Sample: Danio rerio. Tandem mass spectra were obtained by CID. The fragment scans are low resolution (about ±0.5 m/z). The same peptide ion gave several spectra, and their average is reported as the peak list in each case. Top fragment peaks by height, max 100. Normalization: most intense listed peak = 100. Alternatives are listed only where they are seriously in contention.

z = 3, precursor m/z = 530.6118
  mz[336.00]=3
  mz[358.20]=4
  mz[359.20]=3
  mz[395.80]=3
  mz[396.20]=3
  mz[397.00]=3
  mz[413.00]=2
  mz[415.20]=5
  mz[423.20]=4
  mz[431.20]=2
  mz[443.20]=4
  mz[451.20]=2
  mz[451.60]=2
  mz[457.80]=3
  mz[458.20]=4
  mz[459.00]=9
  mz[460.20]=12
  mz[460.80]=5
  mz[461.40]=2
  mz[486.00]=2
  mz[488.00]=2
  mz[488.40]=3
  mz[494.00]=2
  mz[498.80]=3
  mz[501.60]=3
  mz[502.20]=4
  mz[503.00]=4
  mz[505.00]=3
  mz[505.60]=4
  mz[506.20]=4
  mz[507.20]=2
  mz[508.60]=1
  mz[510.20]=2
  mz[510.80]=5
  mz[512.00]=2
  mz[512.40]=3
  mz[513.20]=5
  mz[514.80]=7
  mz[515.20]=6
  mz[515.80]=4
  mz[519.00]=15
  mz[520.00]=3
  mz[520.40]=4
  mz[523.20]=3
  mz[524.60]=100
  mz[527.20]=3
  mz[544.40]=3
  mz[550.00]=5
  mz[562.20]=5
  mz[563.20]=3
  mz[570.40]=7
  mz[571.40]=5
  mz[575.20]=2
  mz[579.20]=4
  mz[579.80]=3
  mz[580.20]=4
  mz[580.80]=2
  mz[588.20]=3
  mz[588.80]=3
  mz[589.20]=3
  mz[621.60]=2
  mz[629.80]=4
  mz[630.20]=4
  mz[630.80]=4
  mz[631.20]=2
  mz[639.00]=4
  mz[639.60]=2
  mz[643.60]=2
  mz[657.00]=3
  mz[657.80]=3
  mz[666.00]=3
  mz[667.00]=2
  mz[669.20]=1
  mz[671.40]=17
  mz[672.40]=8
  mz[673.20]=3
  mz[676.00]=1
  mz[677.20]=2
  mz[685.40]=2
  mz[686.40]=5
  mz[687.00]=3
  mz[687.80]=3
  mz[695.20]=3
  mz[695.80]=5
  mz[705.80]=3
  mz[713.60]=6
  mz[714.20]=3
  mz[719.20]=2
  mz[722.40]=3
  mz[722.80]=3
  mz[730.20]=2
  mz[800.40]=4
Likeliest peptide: LSITFNNETFYIK
Confidence in the match: 99%
Alternative assignments: none found
Modifications: none
Bond coverage: 4 of 12
Order not shown by the fragments: L1-T4, F5-N7, T9-F10, Y11-K13
Marked peaks:
- 415.20: b4
- 423.20: y3
- 460.20: b8^2
- 524.60: prec-H2O^3
- 671.40: y5
- 672.40: y5+i
- 800.40: y6